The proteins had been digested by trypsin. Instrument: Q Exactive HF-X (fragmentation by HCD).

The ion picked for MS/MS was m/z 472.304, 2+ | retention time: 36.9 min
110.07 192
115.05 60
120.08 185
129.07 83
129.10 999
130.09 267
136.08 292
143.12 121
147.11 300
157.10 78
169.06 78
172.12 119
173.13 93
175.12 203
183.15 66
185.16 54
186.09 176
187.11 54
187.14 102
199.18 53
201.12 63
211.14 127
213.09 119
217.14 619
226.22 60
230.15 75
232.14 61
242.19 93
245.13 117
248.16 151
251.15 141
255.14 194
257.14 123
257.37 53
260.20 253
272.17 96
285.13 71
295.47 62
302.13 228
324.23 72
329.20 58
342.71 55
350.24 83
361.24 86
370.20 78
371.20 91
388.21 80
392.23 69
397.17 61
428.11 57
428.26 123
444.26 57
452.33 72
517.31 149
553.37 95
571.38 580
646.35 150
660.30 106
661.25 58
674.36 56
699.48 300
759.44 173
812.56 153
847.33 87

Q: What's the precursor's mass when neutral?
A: Applying (m/z − 1.00728) × 2 yields 942.593 Da.

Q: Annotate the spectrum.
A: y1-H2O = 129.10; a2 = 217.14; y5 = 571.38; y1 = 147.11; y6 = 699.48; y1-NH3 = 130.09; y7 = 812.56; y2 = 248.16; b2 = 245.13; y5-H2O = 553.37; y3 = 361.24; y6++ = 350.24; y2-H2O = 230.15; LKPI internal = 452.33; PIL internal = 324.23

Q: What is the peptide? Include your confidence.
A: MLKPILTK
Chance of being right: 99%

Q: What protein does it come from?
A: Thioredoxin-like protein (A0A0F7STV2), residues 66 to 73.